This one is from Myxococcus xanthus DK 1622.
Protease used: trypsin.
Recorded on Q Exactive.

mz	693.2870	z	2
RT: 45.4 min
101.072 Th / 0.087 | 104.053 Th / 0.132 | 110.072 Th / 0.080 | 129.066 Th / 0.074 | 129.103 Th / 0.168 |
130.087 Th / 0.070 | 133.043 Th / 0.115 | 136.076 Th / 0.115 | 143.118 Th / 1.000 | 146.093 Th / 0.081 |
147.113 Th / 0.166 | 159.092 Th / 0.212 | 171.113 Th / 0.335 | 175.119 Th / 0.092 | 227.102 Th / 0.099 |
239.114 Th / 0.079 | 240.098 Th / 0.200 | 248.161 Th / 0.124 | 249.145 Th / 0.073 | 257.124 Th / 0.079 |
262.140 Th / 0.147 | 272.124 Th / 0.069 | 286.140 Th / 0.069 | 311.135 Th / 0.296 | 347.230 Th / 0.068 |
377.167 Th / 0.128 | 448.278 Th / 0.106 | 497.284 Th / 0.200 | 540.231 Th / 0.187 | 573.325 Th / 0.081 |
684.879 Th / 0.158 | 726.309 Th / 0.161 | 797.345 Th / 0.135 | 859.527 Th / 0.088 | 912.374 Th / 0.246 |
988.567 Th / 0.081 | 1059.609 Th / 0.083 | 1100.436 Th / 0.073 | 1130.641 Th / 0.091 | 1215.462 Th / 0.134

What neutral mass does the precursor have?
Result 1384.559 Da; calc: (m/z − 1.00728) × 2.

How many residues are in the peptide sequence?
12 residues.

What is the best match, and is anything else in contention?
{"AVDGMN(+0.98)AWYDDK": 0.99}

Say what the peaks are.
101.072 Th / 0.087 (?) | 104.053 Th / 0.132 (imm(M)) | 110.072 Th / 0.080 (?) | 129.066 Th / 0.074 (?) | 129.103 Th / 0.168 (y1-H2O) |
130.087 Th / 0.070 (y1-NH3) | 133.043 Th / 0.115 (?) | 136.076 Th / 0.115 (imm(Y)) | 143.118 Th / 1.000 (a2) | 146.093 Th / 0.081 (?) |
147.113 Th / 0.166 (y1) | 159.092 Th / 0.212 (imm(W)) | 171.113 Th / 0.335 (b2) | 175.119 Th / 0.092 (?) | 227.102 Th / 0.099 (?) |
239.114 Th / 0.079 (?) | 240.098 Th / 0.200 (?) | 248.161 Th / 0.124 (?) | 249.145 Th / 0.073 (?) | 257.124 Th / 0.079 (?) |
262.140 Th / 0.147 (y2) | 272.124 Th / 0.069 (internal-VDG) | 286.140 Th / 0.069 (b3) | 311.135 Th / 0.296 (?) | 347.230 Th / 0.068 (?) |
377.167 Th / 0.128 (y3) | 448.278 Th / 0.106 (?) | 497.284 Th / 0.200 (?) | 540.231 Th / 0.187 (y4) | 573.325 Th / 0.081 (?) |
684.879 Th / 0.158 (?) | 726.309 Th / 0.161 (y5) | 797.345 Th / 0.135 (y6) | 859.527 Th / 0.088 (?) | 912.374 Th / 0.246 (y7) |
988.567 Th / 0.081 (?) | 1059.609 Th / 0.083 (?) | 1100.436 Th / 0.073 (y9) | 1130.641 Th / 0.091 (?) | 1215.462 Th / 0.134 (y10)